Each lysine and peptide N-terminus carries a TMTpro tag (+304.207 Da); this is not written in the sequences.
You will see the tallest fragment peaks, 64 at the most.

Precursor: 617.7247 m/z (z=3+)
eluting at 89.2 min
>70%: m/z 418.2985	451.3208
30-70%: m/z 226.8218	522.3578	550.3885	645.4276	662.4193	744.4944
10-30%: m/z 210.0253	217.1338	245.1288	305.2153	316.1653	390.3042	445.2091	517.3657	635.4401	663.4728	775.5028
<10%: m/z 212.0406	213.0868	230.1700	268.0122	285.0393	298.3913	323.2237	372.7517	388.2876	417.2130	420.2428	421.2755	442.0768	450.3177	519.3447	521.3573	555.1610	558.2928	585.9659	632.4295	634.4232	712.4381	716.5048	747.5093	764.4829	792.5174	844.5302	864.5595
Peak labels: 217.1338 -> PF-CO internal; 245.1288 -> PF internal; 305.2153 -> tag ion; 316.1653 -> PFA internal; 390.3042 -> a1; 418.2985 -> b1; 445.2091 -> PFAE internal; 451.3208 -> y1; 517.3657 -> b2; 550.3885 -> y2; 558.2928 -> PFAEL internal; 645.4276 -> b3; 663.4728 -> y3; 744.4944 -> b4; 792.5174 -> y4
What it could be:
* IVQVPFAELVK | secure
PTMs: only the fixed ones
Molecular formula: C76[13C]14H149N15[15N]4O21
Calculated mass: 1850.1527 Da
Error: -0.2 ppm
Intensity explained: 53%
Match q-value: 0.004
Residues whose order the peaks leave open: P5-A7

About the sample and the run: Proteolysis: trypsin. Acquired on Orbitrap Fusion Lumos.